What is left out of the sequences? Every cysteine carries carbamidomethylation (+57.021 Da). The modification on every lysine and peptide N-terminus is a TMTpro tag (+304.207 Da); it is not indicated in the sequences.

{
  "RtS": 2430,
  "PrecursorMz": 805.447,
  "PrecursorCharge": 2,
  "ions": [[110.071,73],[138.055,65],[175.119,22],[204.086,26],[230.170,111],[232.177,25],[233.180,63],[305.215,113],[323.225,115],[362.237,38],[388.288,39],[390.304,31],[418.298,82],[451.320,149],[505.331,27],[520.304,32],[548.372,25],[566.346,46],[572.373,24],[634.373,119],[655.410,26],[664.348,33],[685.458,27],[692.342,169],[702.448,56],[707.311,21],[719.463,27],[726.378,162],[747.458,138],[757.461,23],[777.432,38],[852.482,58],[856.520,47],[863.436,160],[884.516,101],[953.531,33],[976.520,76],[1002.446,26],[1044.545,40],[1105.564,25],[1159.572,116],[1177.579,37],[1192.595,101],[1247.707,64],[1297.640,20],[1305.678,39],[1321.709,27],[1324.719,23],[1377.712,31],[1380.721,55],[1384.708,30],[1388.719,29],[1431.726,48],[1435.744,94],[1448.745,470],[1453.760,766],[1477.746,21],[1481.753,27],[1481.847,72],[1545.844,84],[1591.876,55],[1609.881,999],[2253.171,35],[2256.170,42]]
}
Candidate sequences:
- LSELHCDK (confidence 0.99)
Modifications: only the fixed ones
Formula: C57[13C]14H118N14[15N]4O21S
Calculated monoisotopic mass: 1608.8791 Da
Backbone bonds with an ion: 7 of 7
Observed mass: 1608.879 Da
Order not fixed by the main ion series: none
Ions assigned: y1 = 451.320, y2 = 566.346, y3 = 726.378, y4 = 863.436, y5 = 976.520, y6 = 1105.564, y7 = 1192.595, b1 = 418.298, b2 = 505.331, b3 = 634.373, b4 = 747.458, b5 = 884.516, b6 = 1044.545, b7 = 1159.572, a1 = 390.304, a4 = 719.463, a5 = 856.520, parent = 1609.881, immonium H = 110.071, whole tag = 305.215

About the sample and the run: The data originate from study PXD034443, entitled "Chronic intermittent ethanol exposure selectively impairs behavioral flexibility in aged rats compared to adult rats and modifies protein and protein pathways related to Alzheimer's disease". Source species: Rattus norvegicus. Conditions of this sample: material: hippocampus; time: aged (70 weeks old at start); tmt mix: ethanol gavage and water gavage rats; fraction: 2. Cleavage enzyme: trypsin. Mass spectrometer: Q Exactive HF.